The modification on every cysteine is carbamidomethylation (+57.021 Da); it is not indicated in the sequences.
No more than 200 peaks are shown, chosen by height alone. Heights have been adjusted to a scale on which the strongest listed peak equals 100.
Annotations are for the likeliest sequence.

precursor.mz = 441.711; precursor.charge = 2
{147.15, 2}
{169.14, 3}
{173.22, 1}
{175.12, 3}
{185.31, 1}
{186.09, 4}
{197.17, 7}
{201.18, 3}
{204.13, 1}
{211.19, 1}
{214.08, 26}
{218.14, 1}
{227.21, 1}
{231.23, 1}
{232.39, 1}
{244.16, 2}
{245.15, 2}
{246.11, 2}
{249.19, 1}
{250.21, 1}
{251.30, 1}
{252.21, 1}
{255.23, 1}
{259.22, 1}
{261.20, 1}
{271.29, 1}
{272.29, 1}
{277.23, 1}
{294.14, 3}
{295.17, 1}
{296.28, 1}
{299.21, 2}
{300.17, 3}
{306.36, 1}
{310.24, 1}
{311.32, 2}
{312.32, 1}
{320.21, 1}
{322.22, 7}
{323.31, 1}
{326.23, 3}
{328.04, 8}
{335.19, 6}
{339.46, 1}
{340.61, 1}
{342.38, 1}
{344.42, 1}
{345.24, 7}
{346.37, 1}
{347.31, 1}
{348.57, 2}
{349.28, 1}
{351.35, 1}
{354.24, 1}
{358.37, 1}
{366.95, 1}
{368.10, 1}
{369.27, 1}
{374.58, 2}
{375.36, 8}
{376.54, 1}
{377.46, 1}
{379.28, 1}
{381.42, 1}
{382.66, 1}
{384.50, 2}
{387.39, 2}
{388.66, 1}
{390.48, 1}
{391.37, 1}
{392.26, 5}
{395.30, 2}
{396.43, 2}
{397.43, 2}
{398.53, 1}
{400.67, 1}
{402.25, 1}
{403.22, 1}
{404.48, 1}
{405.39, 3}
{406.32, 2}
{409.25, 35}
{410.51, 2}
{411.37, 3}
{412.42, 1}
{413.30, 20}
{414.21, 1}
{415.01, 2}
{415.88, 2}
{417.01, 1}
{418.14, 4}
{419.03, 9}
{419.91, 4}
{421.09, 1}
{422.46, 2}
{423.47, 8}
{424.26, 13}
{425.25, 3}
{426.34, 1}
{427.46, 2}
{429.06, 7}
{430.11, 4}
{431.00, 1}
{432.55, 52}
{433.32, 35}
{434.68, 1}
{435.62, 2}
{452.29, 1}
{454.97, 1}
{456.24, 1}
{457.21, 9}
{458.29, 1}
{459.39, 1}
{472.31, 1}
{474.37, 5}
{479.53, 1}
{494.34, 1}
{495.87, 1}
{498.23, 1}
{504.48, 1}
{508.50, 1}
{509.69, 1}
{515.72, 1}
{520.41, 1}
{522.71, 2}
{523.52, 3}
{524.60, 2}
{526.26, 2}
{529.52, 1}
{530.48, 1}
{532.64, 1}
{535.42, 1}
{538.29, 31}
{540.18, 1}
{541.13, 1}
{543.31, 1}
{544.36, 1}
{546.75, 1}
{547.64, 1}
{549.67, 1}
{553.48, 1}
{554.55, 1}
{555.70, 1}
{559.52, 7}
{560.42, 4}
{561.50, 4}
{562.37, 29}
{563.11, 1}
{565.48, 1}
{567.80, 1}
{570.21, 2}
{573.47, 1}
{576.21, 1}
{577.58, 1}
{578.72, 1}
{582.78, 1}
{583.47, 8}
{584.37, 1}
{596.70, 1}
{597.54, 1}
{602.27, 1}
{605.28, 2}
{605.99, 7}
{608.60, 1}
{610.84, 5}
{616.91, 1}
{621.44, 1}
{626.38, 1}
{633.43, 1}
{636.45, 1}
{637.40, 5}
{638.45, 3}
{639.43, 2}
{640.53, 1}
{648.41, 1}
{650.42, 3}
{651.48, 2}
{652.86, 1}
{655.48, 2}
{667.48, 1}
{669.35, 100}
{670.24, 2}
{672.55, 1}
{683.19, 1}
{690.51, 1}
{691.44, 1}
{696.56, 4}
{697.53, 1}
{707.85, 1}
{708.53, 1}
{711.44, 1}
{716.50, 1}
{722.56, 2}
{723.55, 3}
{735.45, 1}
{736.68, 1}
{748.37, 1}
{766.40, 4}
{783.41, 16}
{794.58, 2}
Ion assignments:
y1 175.12
y2 322.22
y3 409.25
y4 538.29
y5 669.35
y6 783.41
b2 214.08
b3 345.24
b4 474.37
y6-NH3 766.40
b2-NH3 197.17
b3-NH3 328.04
b4-NH3 457.21
a2 186.09
precursor-H2O^2 432.55
b4-NH3 M+1 458.29
y5 M+1 670.24
Plausible peptides:
1. VNMESFR: 0.99
Molecular formula: C37H59N11O12S
Cleavages seen: 6 of 6
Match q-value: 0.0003
Precursor neutral mass: 881.407 Da
Residues the ladder does not order: none

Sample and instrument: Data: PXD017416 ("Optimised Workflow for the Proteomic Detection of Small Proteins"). The analysed material came from Bacillus subtilis subsp. subtilis str. 168. Sample conditions: strain: 168 trp+; material: cells; extract: trypsin digest; method: LTQ Orbitrap Elite, CID. Protein cleavage by trypsin. Fragmentation used: CID. Fragment m/z values are accurate only to about 0.5.